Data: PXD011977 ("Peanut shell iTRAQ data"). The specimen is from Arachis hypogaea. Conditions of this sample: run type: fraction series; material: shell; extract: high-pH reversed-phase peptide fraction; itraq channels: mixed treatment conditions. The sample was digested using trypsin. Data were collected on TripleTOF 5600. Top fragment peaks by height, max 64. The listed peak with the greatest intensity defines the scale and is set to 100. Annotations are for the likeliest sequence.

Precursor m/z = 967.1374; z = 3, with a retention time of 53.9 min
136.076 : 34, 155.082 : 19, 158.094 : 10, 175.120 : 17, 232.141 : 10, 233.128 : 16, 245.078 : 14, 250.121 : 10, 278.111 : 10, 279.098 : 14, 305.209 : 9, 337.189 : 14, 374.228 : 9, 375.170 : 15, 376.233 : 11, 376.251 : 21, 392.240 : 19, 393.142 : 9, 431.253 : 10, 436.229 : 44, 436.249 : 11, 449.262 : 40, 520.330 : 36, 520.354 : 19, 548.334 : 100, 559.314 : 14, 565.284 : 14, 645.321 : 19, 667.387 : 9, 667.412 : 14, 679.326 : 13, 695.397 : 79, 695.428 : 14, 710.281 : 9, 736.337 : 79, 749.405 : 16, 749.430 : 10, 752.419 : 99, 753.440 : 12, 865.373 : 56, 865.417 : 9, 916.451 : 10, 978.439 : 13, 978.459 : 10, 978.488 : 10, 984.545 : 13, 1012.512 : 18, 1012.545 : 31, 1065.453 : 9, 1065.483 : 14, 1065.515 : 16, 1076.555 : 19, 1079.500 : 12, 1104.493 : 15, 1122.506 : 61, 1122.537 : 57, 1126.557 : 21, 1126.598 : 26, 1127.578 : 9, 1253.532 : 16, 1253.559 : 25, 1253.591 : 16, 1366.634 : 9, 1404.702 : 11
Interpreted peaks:
175.12: y1+
232.14: y2+
436.23: y4+
679.33: y6+
736.34: y7+
865.37: y8+
978.46: y9+
1065.48: y10+
1122.51: y11+
1253.56: y12+
1366.63: y13+
392.24: b1+
449.26: b2+
548.33: b3+
695.40: b4+
752.42: b5+
1012.55: b7+
1126.60: b8+
1404.70: b10+
158.09: y1-NH3+
1104.49: y11-H2O+
1065.45: y19-H2O++
431.25: b2-H2O+
520.33: a3+
984.55: a7+
155.08: int GP
245.08: int DE
278.11: int YN
279.10: int YD
393.14: int NYD
136.08: Y immonium
Peptide: [iTRAQ8plex]-SGVFGPYNYDELMGSLEGNEGFGR (near certain, 99%)
Modifications: an iTRAQ 8-plex tag on the N-terminus
Elemental formula: C121[13C]7H187N32[15N]O42S
Calculated monoisotopic mass: 2898.3437 Da
Precursor error: +16.1 ppm
Order not shown by the fragments: P6-Y7, Y9-D10, N19-E20, G21-F22